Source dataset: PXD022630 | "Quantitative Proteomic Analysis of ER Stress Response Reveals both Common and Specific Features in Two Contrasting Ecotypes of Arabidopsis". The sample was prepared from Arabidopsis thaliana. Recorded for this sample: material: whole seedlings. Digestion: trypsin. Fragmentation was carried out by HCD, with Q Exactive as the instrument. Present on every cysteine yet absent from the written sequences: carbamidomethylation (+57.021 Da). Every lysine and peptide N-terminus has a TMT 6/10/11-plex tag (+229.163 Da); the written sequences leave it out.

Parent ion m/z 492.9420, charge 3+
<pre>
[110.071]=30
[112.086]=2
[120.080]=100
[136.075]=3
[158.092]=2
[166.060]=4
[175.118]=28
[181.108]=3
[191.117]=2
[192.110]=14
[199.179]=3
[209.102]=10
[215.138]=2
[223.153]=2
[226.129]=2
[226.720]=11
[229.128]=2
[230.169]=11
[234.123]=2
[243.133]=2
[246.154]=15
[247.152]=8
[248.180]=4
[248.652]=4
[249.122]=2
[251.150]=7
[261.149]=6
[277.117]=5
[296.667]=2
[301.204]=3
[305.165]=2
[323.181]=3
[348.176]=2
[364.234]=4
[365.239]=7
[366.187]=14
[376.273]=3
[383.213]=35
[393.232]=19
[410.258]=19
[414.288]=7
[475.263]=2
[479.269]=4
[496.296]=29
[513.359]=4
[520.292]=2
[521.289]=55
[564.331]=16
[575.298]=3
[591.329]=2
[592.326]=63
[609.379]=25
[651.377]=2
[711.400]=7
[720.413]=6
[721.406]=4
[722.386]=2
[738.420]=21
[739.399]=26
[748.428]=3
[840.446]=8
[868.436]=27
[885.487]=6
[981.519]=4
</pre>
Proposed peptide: YQAFELIHAR [0.99]
Modified residues: only the fixed ones | Chemical formula: C66[13C]4H106N17[15N]O17 | Theoretical neutral mass: 1475.8088 Da | Precursor mass error: -3.1 ppm | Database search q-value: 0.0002
Fragment annotation:
Imm-H 110.071
Imm-R-NH3 112.086
Imm-F 120.080
Imm-Y 136.075
y1-NH3 158.092
y1 175.118
HA-CO internal 181.108
y3^2 192.110
HA internal 209.102
EL-CO internal 215.138
IH-CO internal 223.153
y2-NH3 229.128
cleaved tag 230.169
EL internal 243.133
y2 246.154
y4^2 248.652
FE-CO internal 249.122
IH internal 251.150
FE internal 277.117
LIH internal 364.234
a1 365.239
y3-NH3 366.187
y3 383.213
b1 393.232
y4-NH3 479.269
y4 496.296
b2 521.289
a3 564.331
b3-NH3 575.298
b3 592.326
y5 609.379
a4 711.400
y6-H2O 720.413
y6-H2O M+1 721.406
y6 738.420
b4 739.399
a5 840.446
b5 868.436
y7 885.487
b6 981.519